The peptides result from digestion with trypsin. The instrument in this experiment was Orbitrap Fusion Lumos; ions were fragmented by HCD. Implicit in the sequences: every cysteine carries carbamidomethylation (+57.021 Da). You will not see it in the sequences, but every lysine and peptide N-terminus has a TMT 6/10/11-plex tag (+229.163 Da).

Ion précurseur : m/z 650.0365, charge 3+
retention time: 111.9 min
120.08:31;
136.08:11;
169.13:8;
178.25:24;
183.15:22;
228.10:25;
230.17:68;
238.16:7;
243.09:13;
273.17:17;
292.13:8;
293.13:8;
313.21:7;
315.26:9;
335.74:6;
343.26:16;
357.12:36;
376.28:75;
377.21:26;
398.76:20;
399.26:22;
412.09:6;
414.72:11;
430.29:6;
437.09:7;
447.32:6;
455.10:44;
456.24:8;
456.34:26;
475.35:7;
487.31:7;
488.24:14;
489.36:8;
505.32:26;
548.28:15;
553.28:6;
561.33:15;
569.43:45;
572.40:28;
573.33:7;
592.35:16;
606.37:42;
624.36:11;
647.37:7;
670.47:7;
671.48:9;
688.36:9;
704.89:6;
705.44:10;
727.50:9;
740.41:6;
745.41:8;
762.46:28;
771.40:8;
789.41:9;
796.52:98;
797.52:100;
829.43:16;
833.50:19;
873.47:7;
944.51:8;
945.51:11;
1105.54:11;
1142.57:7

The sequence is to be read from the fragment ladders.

The neutral mass is 1947.088 Da for the 3+ precursor at m/z 650.0365.

y series read C-terminus first; origin at water plus a proton (19.018):
y1 376.28: +357.26 = K(+229.16)
y2 505.32: +129.04 = E
y3 592.35: +87.03 = S
y4 705.44: +113.09 = L/I
Whole peptide (MH+) minus the last y ion: 1242.65 = a gap that this step does not resolve

Beginning at a proton (1.007), read the b ions from the N-terminus:
b1 343.26: +342.25 = L/I with the terminal +229.16
b2 430.29: +87.03 = S
b4 745.41: +315.12 = maybe E + W; order not shown
b5 873.47: +128.06 = Q
b6 944.51: +71.04 = A

From b 944.51, y 705.44 and the neutral mass: 299.15 = maybe L/I + W; order not shown

So far the sequence reads LS<gap 315.12>QA<gap 299.15>LSEK, with masses in place of the unread parts. L = Leu or Ile.

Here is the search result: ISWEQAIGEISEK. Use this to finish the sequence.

315.12: WE, 315.122 by calculation
299.15: IGE, 299.148 by calculation
Whole peptide: calculated 1947.072 Da, measured 1947.088.

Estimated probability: 98%
Fragment annotation:
230.17 → tag ion
315.26 → a1
343.26 → b1
376.28 → y1
430.29 → b2
487.31 → y2-H2O
505.32 → y2
592.35 → y3
705.44 → y4
745.41 → b4
873.47 → b5
944.51 → b6